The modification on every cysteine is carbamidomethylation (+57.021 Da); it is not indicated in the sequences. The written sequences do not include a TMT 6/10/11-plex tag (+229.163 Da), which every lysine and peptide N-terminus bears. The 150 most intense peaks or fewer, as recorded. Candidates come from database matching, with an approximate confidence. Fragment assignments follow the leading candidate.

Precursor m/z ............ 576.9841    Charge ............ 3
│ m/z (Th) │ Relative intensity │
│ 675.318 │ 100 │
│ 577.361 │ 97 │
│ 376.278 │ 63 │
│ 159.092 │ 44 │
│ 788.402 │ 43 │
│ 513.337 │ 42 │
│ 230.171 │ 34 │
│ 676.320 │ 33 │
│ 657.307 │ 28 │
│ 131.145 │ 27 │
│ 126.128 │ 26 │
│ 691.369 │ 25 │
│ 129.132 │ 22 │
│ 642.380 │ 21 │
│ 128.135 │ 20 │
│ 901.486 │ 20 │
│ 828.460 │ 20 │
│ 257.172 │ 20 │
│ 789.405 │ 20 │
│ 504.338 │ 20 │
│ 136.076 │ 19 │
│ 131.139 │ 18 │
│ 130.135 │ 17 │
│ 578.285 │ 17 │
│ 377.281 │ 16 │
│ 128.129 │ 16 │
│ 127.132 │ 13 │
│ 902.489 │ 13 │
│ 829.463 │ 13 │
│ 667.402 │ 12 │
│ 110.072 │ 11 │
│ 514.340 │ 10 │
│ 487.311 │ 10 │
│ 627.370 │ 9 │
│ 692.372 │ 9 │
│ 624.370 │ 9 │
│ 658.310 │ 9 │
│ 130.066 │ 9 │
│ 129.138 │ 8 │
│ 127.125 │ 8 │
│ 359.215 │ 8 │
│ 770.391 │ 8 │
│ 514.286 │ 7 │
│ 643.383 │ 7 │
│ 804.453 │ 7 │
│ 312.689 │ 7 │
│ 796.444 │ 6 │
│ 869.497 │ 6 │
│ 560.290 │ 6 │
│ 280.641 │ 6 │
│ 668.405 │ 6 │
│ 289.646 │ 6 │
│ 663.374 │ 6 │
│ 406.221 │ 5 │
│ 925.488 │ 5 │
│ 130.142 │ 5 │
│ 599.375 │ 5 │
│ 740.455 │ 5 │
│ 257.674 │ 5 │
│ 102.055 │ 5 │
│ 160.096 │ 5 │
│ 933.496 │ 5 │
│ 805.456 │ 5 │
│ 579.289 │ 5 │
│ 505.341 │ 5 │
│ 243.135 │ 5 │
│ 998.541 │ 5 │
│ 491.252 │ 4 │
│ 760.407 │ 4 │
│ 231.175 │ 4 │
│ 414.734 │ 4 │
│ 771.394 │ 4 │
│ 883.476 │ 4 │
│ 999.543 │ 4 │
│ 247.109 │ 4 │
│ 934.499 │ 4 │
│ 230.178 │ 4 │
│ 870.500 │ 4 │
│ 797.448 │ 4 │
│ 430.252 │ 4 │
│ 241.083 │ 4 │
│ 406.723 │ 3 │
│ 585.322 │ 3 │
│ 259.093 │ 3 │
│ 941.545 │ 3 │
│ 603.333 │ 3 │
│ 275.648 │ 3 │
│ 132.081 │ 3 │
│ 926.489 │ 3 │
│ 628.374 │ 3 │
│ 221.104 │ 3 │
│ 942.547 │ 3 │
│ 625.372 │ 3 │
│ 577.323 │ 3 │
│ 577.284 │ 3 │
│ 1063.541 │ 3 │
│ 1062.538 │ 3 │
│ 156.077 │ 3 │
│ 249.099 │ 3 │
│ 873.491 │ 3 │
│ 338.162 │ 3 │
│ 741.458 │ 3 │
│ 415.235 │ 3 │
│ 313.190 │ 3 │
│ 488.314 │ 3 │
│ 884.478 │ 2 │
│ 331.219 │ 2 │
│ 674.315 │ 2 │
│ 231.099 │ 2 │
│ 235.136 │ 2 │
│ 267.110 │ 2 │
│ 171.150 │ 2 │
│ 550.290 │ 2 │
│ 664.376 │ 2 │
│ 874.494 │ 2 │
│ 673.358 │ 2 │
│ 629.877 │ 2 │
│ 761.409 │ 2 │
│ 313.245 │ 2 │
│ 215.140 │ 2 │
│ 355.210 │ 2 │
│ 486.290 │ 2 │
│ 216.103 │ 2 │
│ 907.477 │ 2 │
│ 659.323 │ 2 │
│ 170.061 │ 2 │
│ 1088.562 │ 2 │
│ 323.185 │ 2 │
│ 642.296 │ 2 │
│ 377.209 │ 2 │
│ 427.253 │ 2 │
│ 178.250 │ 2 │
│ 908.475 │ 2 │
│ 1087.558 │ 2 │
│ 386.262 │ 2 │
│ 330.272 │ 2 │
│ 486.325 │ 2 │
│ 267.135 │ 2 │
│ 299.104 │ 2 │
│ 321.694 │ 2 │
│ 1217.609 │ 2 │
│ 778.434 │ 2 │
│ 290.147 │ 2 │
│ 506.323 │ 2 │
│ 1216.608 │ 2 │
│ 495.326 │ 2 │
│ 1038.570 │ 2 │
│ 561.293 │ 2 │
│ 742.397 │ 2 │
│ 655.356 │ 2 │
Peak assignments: 376.278: y1, 230.171: whole tag, 131.145: reporter ion, 126.128: reporter ion, 691.369: b4, 129.132: reporter ion, 128.135: reporter ion, 504.338: y2, 136.076: immonium Y, 131.139: reporter ion, 130.135: reporter ion, 377.281: y1 13C, 128.129: reporter ion, 127.132: reporter ion, 667.402: y3, 487.311: y2-NH3, 627.370: b4-CH4SO, 692.372: b4 13C, 129.138: reporter ion, 127.125: reporter ion, 514.286: b3-CH4SO, 804.453: b5, 796.444: y4, 869.497: b6-CH4SO, 668.405: y3 13C, 663.374: a4, 925.488: y5, 130.142: reporter ion, 740.455: b5-CH4SO, 102.055: immonium E, 933.496: b6, 805.456: b5 13C, 505.341: y2 13C, 998.541: b7-CH4SO, 491.252: b2, 231.175: whole tag 13C, 999.543: b7-CH4SO 13C, 934.499: b6 13C, 870.500: b6-CH4SO 13C, 797.448: y4 13C, 926.489: y5 13C, 628.374: b4-CH4SO 13C, 1063.541: b7 13C, 1062.538: b7, 741.458: b5-CH4SO 13C, 488.314: y2-NH3 13C, 550.290: a3, 664.376: a4 13C, 673.358: b4-H2O, 907.477: y5-H2O, 377.209: b1, 427.253: b2-CH4SO, 908.475: y5-H2O 13C, 486.325: y2-H2O, 778.434: y4-H2O, 1038.570: y6
Putative IDs:
  M[Oxidation]NSIIEEYQK, high
Modified residues: oxidation on M1; Matched intensity: 40%; Organism: Desulfitobacterium hafniense

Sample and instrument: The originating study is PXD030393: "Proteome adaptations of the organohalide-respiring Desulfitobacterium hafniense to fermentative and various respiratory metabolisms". Sampled organism(s): Desulfitobacterium hafniense DCB-2. Sample details: strain: DCB-2; material: cells; extract: OFF-Gel peptide fraction; fraction: 02. Peptides were produced with trypsin as the protease. Instrument: Orbitrap Fusion Lumos; fragmentation: HCD.